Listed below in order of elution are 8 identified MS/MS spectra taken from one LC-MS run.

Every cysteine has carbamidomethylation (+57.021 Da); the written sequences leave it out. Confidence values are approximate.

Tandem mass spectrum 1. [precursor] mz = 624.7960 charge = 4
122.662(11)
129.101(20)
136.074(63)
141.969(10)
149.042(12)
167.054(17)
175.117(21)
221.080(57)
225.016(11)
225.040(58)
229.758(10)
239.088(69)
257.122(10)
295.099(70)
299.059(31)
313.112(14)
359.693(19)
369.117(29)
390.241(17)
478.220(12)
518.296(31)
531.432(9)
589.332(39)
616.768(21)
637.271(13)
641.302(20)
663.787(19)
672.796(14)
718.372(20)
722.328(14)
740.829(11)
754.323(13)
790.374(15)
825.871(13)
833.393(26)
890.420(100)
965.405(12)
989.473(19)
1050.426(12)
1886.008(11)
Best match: HTGVM[+15.9949]VGM[+15.9949]GQKDAYVGDEAQSKR
Conf.: 90%
Neutral mass: 2495.155 Da | Order taken from the database: H1-V6, G7-D12, S21-K22
Peak labels: 175.12 = y1; 390.24 = y3; 518.30 = y4; 589.33 = y5; 718.37 = y6; 359.69 = y6(2+); 833.39 = y7; 890.42 = y8; 989.47 = y9; 641.30 = b6; 637.27 = b12(2+); 672.80 = b13(2+); 754.32 = b14(2+); 663.79 = b13-H2O(2+); 478.22 = int(KDAY); 136.07 = immonium Y

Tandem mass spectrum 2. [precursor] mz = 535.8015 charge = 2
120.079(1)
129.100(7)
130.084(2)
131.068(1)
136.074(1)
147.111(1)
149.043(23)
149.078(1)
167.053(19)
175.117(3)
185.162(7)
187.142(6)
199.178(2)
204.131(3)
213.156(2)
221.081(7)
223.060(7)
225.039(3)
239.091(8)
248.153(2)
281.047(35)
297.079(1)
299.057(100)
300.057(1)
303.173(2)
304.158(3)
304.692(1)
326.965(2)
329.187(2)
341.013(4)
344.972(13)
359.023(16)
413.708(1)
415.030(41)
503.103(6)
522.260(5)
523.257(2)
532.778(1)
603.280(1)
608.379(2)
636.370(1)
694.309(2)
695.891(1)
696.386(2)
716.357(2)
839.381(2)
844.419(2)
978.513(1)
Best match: IIQLQGDQR
Conf.: 90%
Neutral mass: 1069.588 Da | Order taken from the database: Q5-D7
Peak labels: 175.12 = y1; 303.17 = y2; 603.28 = y5; 716.36 = y6; 844.42 = y7; 413.71 = y7-H2O(2+); 636.37 = b6-NH3; 199.18 = a2

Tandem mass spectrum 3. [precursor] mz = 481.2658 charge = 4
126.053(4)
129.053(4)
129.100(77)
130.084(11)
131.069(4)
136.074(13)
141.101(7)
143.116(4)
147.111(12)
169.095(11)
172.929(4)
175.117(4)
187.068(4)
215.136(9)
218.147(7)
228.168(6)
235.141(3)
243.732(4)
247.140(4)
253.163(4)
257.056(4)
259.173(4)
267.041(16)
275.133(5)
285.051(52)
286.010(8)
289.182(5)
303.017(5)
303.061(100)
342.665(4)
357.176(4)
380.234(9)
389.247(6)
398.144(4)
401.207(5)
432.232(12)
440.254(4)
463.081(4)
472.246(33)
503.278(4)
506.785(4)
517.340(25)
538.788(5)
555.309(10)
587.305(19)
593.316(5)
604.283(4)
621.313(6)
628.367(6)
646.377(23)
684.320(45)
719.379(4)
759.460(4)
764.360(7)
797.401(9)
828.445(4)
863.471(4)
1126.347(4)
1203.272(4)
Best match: KYTEVKPALKNM[+15.9949]VDAAK
Conf.: 90%
Neutral mass: 1921.034 Da | Order taken from the database: K1-V5, A8-K10, N11-M12, V13-D14
Peak labels: 147.11 = y1; 218.15 = y2; 289.18 = y3; 503.28 = y5; 764.36 = y7; 538.79 = y10(2+); 587.31 = y11(2+); 621.31 = b5; 129.10 = y1-H2O; 130.08 = y1-NH3; 555.31 = y11-CH4SO(2+); 275.13 = b2-NH3; 604.28 = b5-NH3; 828.45 = b7-H2O; 506.79 = b9-H2O(2+); 628.37 = b11-NH3(2+); 136.07 = immonium Y

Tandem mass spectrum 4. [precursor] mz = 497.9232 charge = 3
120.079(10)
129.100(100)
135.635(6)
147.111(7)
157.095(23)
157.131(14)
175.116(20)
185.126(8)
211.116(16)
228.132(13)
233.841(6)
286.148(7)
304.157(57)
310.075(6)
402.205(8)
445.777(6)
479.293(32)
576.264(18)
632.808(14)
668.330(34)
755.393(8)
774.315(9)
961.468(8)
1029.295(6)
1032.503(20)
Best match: GVAINFVTRDDER
Conf.: 90%
Neutral mass: 1490.748 Da | Order taken from the database: G1-V2, N5-D11
Peak labels: 175.12 = y1; 304.16 = y2; 576.26 = y9(2+); 632.81 = y10(2+); 668.33 = y11(2+); 157.10 = b2; 228.13 = b3; 286.15 = y2-H2O; 774.32 = y6-NH3; 129.10 = a2; 157.13 = int(AI-CO); 185.13 = int(AI); 120.08 = immonium F

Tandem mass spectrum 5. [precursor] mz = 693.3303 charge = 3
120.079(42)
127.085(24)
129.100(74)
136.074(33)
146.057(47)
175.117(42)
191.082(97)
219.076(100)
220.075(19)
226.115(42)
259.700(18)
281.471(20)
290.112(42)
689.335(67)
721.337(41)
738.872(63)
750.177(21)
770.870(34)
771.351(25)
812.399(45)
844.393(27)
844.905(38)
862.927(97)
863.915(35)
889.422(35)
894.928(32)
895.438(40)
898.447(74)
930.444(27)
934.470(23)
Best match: M[+15.9949]AATFVGNSTSIQEM[+15.9949]FRR
Conf.: 90%
Neutral mass: 2076.969 Da | Order taken from the database: M1-A2, T4-F5, G7-R17
Peak labels: 175.12 = y1; 721.34 = y12(2+); 770.87 = y13(2+); 894.93 = y15(2+); 930.44 = y16(2+); 219.08 = b2; 290.11 = b3; 689.34 = y12-CH4SO(2+); 738.87 = y13-CH4SO(2+); 862.93 = y15-CH4SO(2+); 898.45 = y16-CH4SO(2+); 226.12 = b3-CH4SO; 191.08 = a2; 120.08 = immonium F

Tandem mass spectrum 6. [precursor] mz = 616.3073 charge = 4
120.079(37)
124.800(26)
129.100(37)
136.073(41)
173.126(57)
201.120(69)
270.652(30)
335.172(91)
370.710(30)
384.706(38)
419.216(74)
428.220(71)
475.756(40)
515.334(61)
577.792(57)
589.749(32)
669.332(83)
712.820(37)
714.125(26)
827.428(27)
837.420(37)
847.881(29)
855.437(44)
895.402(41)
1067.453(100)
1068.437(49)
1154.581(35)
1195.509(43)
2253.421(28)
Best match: HRVFEVSLADLQGDEDNAYRK
Conf.: 90%
Neutral mass: 2461.200 Da | Order taken from the database: H1-F4, L8-D10, G13-K21
Peak labels: 1067.45 = y9; 1195.51 = y10; 270.65 = b4(2+); 669.33 = b5; 335.17 = b5(2+); 384.71 = b6(2+); 855.44 = b7; 428.22 = b7(2+); 1154.58 = b10; 577.79 = b10(2+); 129.10 = y1-H2O; 589.75 = y10-NH3(2+); 837.42 = b7-H2O; 419.22 = b7-H2O(2+); 475.76 = b8-H2O(2+); 173.13 = int(SL-CO); 201.12 = int(SL); 120.08 = immonium F; 136.07 = immonium Y

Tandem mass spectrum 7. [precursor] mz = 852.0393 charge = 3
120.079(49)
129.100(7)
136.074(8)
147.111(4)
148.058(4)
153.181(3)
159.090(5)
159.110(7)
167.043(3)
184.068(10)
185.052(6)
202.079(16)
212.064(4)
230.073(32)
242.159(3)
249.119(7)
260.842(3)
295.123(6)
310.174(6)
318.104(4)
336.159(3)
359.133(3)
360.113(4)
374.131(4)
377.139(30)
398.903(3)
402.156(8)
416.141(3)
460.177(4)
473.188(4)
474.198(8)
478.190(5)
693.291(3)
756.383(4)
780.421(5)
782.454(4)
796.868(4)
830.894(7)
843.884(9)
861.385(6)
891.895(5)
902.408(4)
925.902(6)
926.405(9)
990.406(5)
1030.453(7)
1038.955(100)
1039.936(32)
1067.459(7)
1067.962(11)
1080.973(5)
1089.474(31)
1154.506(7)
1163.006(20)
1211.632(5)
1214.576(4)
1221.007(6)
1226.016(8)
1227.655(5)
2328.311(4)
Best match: NDFTPEEEEEVRRENQWAFE
Conf.: 90%
Neutral mass: 2553.096 Da | Order taken from the database: N1-D2, P5-E6, E9-A18
Peak labels: 148.06 = y1; 295.12 = y2; 796.87 = y12(2+); 861.39 = y13(2+); 925.90 = y14(2+); 1038.96 = y16(2+); 1089.47 = y17(2+); 1163.01 = y18(2+); 230.07 = b2; 377.14 = b3; 478.19 = b4; 212.06 = b2-H2O; 359.13 = b3-H2O; 360.11 = b3-NH3; 460.18 = b4-H2O; 202.08 = a2; 249.12 = int(FT); 120.08 = immonium F; 159.09 = immonium W; 926.41 = y14(2+) iso1

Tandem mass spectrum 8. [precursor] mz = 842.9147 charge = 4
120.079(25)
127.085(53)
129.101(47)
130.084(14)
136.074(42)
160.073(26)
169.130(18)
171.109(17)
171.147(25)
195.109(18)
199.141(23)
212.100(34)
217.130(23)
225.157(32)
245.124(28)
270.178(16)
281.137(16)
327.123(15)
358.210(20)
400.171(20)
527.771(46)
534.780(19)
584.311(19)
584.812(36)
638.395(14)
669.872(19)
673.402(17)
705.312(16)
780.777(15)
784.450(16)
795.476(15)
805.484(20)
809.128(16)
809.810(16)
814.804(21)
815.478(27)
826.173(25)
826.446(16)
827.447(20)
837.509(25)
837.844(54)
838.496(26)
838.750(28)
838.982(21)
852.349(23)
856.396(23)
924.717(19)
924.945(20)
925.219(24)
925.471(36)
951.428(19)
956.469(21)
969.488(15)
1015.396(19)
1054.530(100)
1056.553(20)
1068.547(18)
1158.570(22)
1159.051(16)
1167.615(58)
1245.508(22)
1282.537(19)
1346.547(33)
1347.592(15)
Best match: VVLQRDDVELVAVNDPFITTEYM[+15.9949]TYM[+15.9949]FK
Conf.: 90%
Neutral mass: 3367.630 Da | Order taken from the database: L3-E9, V11-I18, T20-E21, T24-K28
Peak labels: 705.31 = y5; 852.35 = y6; 1015.40 = y7; 1245.51 = y9; 1346.55 = y10; 199.14 = b2; 1054.53 = b9; 527.77 = b9(2+); 1167.62 = b10; 584.31 = b10(2+); 129.10 = y1-H2O; 130.08 = y1-NH3; 1282.54 = y10-CH4SO; 171.15 = a2; 270.18 = int(VAV); 327.12 = int(NDP); 358.21 = int(PFI); 120.08 = immonium F; 136.07 = immonium Y

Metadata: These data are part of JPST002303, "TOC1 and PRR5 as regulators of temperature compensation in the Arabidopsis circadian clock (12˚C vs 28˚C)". The sample was prepared from Arabidopsis thaliana. Proteolysis: trypsin. Tandem mass spectra were obtained on Orbitrap Exploris 480 by means of HCD fragmentation.